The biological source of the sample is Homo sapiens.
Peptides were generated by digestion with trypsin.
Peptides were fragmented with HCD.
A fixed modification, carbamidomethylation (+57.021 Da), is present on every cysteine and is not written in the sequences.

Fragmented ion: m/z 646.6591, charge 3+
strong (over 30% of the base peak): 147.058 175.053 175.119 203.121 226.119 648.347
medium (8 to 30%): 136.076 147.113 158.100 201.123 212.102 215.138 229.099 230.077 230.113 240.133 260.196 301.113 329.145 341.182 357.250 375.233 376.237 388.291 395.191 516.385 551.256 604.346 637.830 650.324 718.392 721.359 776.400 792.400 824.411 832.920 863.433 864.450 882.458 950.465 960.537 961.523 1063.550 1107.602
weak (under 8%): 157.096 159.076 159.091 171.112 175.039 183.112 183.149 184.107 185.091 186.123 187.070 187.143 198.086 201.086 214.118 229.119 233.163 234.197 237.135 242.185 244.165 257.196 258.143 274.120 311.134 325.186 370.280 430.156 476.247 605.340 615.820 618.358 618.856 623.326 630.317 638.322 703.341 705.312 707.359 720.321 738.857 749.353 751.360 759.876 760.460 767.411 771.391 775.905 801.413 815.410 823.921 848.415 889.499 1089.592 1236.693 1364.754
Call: (carb)-MVNDAEKFAEEDKKLK (confident, 99%)
Elemental formula: C83H136N22O29S | Calculated mass: 1936.9564 Da | Matched intensity: 36% | Protein match: Endoplasmic reticulum chaperone BiP (HSPA5, P11021) | Protein positions: 541-556 | Protein's organism: Homo sapiens
Fragment assignments: a1 (147.058), y1 (147.113), b1 (175.053), y2-H2O (242.185), y2 (260.196), b2 (274.120), int(NDA) (301.113), int(VND) (329.145), y3-H2O (370.280), y3 (388.291), int(NDAE) (430.156), int(AEKF) (476.247), y4 (516.385), y10^2+ (618.358), y10^2+ isotope (618.856), y12^2+ (718.392), y6 (760.460), y13^2+ (775.905), y14-H2O^2+ (823.921), y14-NH3^2+ (824.411), y14^2+ (832.920), y15^2+ (882.458), y7 (889.499), y8 (960.537), y9-H2O (1089.592), y9 (1107.602), y11 (1364.754)